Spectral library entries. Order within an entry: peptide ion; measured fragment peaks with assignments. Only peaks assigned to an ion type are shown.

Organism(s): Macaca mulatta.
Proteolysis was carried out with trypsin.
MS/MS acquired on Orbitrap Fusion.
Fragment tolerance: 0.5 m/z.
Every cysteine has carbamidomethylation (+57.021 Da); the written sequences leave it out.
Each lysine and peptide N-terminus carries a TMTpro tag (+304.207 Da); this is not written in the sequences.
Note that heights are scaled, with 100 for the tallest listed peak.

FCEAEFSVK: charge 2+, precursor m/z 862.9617
451.4: 100 y1;
550.4: 34 y2;
612.4: 19 b2;
637.5: 55 y3;
741.4: 65 b3;
784.6: 63 y4;
785.5: 27 y4 M+1;
812.5: 27 b4;
854.0: 31 precursor-H2O 2+;
913.7: 35 y5;
941.5: 82 b5;
942.4: 17 b5 M+1;
984.6: 41 y6;
1088.6: 50 b6;
1113.6: 16 y7;
1175.6: 40 b7;
1256.7: 75 y8-NH3 or b8-H2O;
1273.7: 62 y8;
1274.7: 64 b8;
1275.6: 14 b8 M+1
Confidence: 99%

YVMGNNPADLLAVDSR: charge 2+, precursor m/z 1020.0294
468.3: 25 b1;
567.4: 28 b2;
698.5: 33 b3;
773.5: 100 y7;
774.5: 37 y7 M+1;
983.4: 28 b6;
1266.7: 56 b9;
1267.7: 42 b9 M+1;
1341.8: 28 y13;
1342.7: 26 y13 M+1;
1571.9: 27 y15;
1572.9: 27 y15 M+1;
1662.9: 21 b13;
1778.0: 38 b14
Confidence: 99%